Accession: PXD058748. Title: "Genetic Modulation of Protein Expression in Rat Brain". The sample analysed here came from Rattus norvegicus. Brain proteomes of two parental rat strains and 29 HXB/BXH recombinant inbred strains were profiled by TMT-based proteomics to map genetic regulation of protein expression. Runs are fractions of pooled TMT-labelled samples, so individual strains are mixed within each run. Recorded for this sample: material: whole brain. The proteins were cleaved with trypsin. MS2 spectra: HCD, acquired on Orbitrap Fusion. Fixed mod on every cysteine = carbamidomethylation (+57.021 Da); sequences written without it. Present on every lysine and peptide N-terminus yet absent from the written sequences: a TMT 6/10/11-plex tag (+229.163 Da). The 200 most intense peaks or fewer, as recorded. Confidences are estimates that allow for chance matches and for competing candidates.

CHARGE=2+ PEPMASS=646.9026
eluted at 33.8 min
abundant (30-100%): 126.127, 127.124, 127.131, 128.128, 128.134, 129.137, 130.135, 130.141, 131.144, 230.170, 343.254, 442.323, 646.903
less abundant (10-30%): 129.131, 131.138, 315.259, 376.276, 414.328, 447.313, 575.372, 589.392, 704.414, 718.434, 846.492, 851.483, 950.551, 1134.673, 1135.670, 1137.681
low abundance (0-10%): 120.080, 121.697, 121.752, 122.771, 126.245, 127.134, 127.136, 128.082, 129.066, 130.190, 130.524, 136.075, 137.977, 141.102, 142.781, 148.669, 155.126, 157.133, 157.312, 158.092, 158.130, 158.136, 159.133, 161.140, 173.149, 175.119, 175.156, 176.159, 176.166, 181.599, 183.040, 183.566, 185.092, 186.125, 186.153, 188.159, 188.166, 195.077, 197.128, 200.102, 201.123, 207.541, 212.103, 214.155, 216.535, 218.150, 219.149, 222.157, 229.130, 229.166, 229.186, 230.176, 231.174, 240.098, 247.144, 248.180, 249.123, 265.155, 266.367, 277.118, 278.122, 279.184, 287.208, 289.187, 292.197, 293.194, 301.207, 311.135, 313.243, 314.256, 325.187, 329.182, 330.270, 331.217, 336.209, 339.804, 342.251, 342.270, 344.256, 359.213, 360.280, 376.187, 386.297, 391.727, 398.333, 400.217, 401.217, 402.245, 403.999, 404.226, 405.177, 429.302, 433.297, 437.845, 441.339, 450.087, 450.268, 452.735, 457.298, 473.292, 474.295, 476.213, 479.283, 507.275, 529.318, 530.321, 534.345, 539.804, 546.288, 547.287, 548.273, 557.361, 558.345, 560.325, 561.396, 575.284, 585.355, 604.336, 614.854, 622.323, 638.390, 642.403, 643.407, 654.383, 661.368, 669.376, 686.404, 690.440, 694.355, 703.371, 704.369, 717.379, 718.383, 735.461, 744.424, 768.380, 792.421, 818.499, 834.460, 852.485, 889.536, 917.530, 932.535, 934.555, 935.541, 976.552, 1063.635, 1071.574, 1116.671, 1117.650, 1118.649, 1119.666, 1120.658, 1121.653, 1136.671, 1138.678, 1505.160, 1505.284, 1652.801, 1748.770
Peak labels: immonium F = 120.080 | tag reporter = 126.127 | tag reporter = 127.124 | tag reporter = 127.131 | tag reporter = 127.134 | tag reporter = 127.136 | tag reporter = 128.128 | tag reporter = 128.134 | tag reporter = 129.131 | tag reporter = 129.137 | tag reporter = 130.135 | tag reporter = 130.141 | tag reporter = 131.138 | tag reporter = 131.144 | int QA = 200.102 | int VF-CO = 219.149 | cleaved tag = 230.170 | cleaved tag iso1 = 231.174 | int VF = 247.144 | int FE-CO = 249.123 | int FE = 277.118 | int FE iso1 = 278.122 | a1 = 315.259 | b1 = 343.254 | b1 iso1 = 344.256 | int VFE = 376.187 | y1 = 376.276 | int FEQ = 405.177 | a2 = 414.328 | y2-H2O = 429.302 | b2 = 442.323 | y2 = 447.313 | int FEQA = 476.213 | y3-H2O = 557.361 | y3-NH3 = 558.345 | a3 = 561.396 | y3 = 575.372 | b3 = 589.392 | p-NH3++ = 638.390 | p++ = 646.903 | y4-H2O = 686.404 | a4 = 690.440 | y4 = 704.414 | b4 = 718.434 | a5 = 818.499 | y5-NH3 = 834.460 | b5 = 846.492 | y5 = 851.483 | y5 iso1 = 852.485 | a6 = 889.536 | b6 = 917.530 | y6-H2O = 932.535 | y6 = 950.551
Best hit: LVFEQAK (0.99)
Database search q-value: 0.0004
Protein: Protein Niban 2 (Niban2, B4F7E8)